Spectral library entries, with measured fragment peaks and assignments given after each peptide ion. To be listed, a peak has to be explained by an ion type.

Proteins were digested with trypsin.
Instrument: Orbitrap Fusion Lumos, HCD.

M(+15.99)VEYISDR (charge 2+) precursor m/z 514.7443
136.076 (28) [imm. Y] 175.119 (44) [y(1)+] 219.119 (72) [a(2)+] 247.112 (20) [b(2)+] 376.156 (13) [b(3)+] 377.180 (26) [y(3)+] 490.265 (34) [y(4)+] 653.331 (70) [y(5)+]
764.368 (20) [y(6)-H2O+] 782.375 (100) [y(6)+] 881.436 (19) [y(7)+]
Posterior probability: 0.99